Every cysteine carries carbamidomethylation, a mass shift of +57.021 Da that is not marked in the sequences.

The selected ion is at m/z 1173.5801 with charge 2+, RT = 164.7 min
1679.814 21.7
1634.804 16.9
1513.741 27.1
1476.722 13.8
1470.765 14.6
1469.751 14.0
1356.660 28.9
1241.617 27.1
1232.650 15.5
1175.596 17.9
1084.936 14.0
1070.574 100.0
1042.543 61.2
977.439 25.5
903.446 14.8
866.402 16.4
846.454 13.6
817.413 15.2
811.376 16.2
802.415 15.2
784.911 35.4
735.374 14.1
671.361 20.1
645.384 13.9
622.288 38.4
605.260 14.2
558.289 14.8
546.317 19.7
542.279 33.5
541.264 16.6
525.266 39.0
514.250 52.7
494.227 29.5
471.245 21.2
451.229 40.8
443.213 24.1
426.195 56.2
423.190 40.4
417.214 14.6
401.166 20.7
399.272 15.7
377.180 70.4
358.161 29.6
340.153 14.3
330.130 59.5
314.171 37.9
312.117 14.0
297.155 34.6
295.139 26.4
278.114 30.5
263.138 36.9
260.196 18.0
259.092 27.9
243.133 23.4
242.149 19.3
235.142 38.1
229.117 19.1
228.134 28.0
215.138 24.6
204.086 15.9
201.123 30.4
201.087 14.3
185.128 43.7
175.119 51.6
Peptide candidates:
#1 VYNLGTGQGYSVLQMIQAM[+15.9949]EK: fairly confident
Modified residues: oxidation on M19 | Chemical formula: C102H164N26O33S2 | Precursor error: +2.6 ppm | Explained intensity: 21% | Bonds covered: 8 of 20 | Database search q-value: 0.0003 | Protein: UDP-glucose 4-epimerase (G4VEM1) | Organism: Schistosoma mansoni
Peak assignments: 377.18 b3 | 423.19 y3 | 622.29 y5 | 235.14 a2 | 263.14 b2 | 494.23 y4 | 1513.74 y13 | 977.44 y8-NH3 | 866.40 y7 | 802.42 y7-CH4SO | 558.29 y5-CH4SO | 605.26 y5-NH3 | 735.37 y6

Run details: Derived from Schistosoma mansoni. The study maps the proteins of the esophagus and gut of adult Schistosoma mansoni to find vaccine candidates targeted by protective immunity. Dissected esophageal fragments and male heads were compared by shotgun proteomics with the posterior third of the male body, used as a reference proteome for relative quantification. The sample: material: male head; time: adult, 45 days after mouse infection; sex: male. Proteolysis was carried out with trypsin.